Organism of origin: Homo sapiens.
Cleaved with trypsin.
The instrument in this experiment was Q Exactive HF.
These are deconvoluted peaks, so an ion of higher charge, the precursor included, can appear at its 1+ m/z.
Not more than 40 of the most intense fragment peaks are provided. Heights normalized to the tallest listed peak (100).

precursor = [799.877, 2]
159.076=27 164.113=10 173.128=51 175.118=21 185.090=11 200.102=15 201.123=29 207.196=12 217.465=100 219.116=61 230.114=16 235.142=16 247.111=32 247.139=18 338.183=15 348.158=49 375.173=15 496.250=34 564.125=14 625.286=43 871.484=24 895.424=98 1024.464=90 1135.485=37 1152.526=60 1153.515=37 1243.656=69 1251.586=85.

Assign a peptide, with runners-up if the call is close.
TVM(+15.99)VQEGNVESAYR, probability 0.99

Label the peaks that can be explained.
int SA (159.076), a2 (173.128), y1 (175.118), b2 (201.123), int VM(+15.99)-CO (219.116), int VM(+15.99) (247.111), y2 (338.183), b3 (348.158), y4 (496.250), y5 (625.286), y8 (895.424), y9 (1024.464), y10-NH3 (1135.485), y10 (1152.526), y11 (1251.586)

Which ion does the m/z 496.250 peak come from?
At m/z 496.250: y4, corresponding to the last 4 residues (SAYR), charge 1+.

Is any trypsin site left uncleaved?
It has none.